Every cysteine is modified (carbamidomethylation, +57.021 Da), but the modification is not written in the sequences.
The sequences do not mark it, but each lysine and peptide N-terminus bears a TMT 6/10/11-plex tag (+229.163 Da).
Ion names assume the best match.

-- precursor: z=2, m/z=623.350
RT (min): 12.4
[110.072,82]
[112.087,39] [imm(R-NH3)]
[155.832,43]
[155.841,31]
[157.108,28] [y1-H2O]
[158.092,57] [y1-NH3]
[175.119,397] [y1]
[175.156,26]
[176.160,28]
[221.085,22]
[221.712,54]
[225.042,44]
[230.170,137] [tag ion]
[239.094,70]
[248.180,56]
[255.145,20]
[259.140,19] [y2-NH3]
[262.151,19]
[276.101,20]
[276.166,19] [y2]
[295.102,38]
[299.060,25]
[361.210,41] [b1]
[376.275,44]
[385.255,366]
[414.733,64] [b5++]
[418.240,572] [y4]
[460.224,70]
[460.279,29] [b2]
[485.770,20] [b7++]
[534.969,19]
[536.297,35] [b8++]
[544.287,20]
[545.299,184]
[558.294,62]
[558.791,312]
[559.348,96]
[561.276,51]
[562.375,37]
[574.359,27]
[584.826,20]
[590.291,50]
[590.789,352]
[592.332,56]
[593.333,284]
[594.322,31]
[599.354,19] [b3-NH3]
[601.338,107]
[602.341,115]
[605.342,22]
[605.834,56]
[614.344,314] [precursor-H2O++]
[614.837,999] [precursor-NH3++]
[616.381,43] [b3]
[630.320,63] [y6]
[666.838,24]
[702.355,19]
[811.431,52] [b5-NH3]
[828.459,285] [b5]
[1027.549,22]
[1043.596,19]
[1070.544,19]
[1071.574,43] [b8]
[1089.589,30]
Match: MVRPDAATR
Posterior probability: 98%
Formula: C49[13C]4H93N16[15N]O15S; Share of listed intensity explained: 51%; Cleavages seen: 6 of 8; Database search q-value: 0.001; From protein: tRNA uridine 5-carboxymethylaminomethyl modification enzyme MnmG (mnmG, A0ABX6NBS9); Observed mass: 1244.685 Da

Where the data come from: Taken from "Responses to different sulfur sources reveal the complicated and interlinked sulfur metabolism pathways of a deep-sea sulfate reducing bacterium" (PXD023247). Material from Oceanidesulfovibrio marinus was analysed. Recorded for this sample: run type: fraction series; strain: CS1; material: cells. The digestion used trypsin. The instrument was Q Exactive Plus, and the fragmentation method was HCD.